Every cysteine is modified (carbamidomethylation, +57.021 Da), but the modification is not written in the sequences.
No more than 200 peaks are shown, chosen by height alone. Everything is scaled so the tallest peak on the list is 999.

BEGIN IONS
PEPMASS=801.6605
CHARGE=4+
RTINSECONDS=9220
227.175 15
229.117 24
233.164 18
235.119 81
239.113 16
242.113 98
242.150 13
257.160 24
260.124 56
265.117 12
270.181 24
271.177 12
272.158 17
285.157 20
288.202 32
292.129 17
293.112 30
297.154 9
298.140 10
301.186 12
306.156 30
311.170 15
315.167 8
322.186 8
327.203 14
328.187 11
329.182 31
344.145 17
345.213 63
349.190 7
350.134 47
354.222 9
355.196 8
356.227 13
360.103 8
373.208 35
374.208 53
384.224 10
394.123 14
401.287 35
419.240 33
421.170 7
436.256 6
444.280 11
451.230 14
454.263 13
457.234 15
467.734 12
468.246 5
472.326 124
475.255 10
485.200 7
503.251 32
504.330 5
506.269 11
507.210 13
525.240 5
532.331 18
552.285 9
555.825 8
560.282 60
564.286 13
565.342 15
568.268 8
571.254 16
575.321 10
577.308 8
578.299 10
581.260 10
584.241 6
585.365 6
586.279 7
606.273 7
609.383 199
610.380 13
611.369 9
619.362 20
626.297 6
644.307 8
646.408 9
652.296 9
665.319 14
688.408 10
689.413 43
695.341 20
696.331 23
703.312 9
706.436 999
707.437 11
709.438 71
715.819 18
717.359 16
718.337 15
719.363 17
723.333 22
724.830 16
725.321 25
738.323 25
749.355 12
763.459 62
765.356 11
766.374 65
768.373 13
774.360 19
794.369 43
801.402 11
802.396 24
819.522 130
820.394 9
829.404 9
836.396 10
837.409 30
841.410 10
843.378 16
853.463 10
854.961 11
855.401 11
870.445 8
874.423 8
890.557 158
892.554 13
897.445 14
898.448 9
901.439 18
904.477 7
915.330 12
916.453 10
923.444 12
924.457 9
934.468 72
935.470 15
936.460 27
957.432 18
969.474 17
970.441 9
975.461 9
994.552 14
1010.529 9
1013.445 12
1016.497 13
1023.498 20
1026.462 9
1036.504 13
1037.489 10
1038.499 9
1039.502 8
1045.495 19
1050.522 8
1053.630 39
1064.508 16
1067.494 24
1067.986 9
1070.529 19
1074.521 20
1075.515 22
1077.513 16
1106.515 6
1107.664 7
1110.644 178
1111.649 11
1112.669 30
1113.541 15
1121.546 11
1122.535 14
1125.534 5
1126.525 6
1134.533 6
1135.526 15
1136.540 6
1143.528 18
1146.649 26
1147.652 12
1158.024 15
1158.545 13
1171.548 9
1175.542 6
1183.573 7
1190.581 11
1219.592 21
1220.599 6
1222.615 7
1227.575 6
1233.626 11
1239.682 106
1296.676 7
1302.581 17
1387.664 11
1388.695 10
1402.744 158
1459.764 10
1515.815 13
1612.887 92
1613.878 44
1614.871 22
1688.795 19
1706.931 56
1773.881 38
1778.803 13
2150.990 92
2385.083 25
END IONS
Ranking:
1. TTGIVLDSGDGVTHTVPIYEGYALPHAILR, carrying a potassium ion in place of a proton (+37.956 Da) at an undetermined site | high, 90%
Observed mass: 3202.613 Da
Peak identities:
227.175 internal-IL
235.119 internal-PH
239.113 internal-TH
242.113 b3-H2O
260.124 b3
265.117 internal-YE-CO
270.181 internal-GIV
271.177 y2-NH3
272.158 internal-TGI
288.202 y2
292.129 internal-GYA
293.112 internal-YE
306.156 internal-PHA
322.186 internal-HAI
345.213 y6-NH3++
350.134 internal-YEG
355.196 b4-H2O
373.208 b4
374.208 internal-PIY
401.287 y3
419.240 internal-ALPH
421.170 internal-EGYA
454.263 b5-H2O
472.326 y4
503.251 internal-PIYE
555.825 y10++
585.365 b6
609.383 y5
610.380 y5 isotope
689.413 y6-NH3
706.436 y6
707.437 y6 isotope
723.333 internal-PIYEGY
819.522 y7
890.557 y8
901.439 b18++
1053.630 y9
1110.644 y10
1111.649 y10 isotope
1233.626 y23++
1239.682 y11
1402.744 y12
1515.815 y13
1612.887 y14
1613.878 y14 isotope
1614.871 y14 2nd isotope
1688.795 b17
2150.990 b21
2385.083 b23

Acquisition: The sample analysed here came from Schistosoma mansoni. Experimental condition: material: male posterior third (back end); time: adult, 45 days after mouse infection; sex: male. Enzymatic digestion was performed using trypsin.